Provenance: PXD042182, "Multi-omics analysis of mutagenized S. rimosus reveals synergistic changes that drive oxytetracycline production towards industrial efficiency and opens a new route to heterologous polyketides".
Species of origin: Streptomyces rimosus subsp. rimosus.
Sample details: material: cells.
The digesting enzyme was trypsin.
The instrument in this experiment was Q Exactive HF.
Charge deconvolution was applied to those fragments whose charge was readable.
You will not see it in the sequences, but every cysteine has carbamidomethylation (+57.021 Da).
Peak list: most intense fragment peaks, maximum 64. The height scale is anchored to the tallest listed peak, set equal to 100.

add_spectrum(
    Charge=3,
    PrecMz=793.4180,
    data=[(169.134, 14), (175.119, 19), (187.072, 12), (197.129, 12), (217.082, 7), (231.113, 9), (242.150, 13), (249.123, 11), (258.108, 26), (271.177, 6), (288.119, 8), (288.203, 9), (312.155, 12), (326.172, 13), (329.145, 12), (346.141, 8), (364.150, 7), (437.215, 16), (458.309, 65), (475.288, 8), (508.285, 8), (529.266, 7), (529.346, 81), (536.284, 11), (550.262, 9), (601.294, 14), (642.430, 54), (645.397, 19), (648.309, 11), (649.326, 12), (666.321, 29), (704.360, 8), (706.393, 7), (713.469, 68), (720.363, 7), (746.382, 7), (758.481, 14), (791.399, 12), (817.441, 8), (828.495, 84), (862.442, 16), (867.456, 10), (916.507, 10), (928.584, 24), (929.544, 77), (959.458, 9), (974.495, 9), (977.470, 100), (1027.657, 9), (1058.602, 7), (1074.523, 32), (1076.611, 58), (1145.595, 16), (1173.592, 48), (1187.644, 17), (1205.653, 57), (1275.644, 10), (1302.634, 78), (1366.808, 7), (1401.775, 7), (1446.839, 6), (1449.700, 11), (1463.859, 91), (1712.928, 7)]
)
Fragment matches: 175.12: y1 | 288.20: y2 | 458.31: y4 | 529.35: y5 | 642.43: y6 | 713.47: y7 | 828.50: y8 | 929.54: y9 | 1076.61: y10 | 1205.65: y11 | 1401.78: y13 | 1712.93: y16 | 187.07: b2 | 258.11: b3 | 329.15: b4 | 529.27: b6 | 666.32: b7 | 862.44: b9 | 977.47: b10 | 1074.52: b11 | 1173.59: b12 | 1302.63: b13 | 1449.70: b14 | 271.18: y2-NH3 | 1058.60: y10-H2O | 1187.64: y11-H2O | 1145.60: y22-NH3^2 | 648.31: b7-H2O | 959.46: b10-H2O | 169.13: int. PV-CO | 197.13: int. PV | 217.08: int. TD | 231.11: int. FT-H2O | 242.15: int. AAV | 249.12: int. FT | 288.12: int. TDA | 312.16: int. PVD | 326.17: int. PVE | 346.14: int. FTD-H2O | 364.15: int. FTD
Match: ADAAVTHPVDPVEFTDALAGLLR
Confidence in the match: confident, 99%
Calculated monoisotopic mass: 2377.2278 Da; Precursor mass error: +1.8 ppm; Bonds covered: 18 of 22; Precursor neutral mass: 2377.232 Da; Residues the ladder does not order: A1-D2, V5-T6, P8-V9, G20-L21